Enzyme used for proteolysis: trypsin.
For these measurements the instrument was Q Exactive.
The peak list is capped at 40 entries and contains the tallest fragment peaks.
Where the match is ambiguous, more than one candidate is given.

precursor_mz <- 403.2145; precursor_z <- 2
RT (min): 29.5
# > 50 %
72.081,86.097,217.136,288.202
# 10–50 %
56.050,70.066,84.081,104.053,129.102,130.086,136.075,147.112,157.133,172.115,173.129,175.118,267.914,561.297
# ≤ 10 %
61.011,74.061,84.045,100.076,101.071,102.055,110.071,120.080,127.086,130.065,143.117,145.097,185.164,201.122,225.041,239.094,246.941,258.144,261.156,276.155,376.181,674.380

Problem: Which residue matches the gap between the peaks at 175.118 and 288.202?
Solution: The residue matching the gap of 113.084 is leucine or isoleucine (L/I), residue mass 113.084.

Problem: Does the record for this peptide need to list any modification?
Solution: Nope.

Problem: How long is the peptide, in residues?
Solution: Length: 7 residues.

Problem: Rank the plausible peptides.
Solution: MLGTDIR, probability 0.95

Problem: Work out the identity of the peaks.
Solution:
imm. T 74.061
imm. L/I 86.097
imm. M 104.053
y1+ 175.118
a2+ 217.136
y2+ 288.202
y5+ 561.297
y6+ 674.380

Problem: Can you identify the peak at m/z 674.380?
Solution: m/z 674.380 is due to y6+, that is, the last 6 residues (LGTDIR), charge 1+.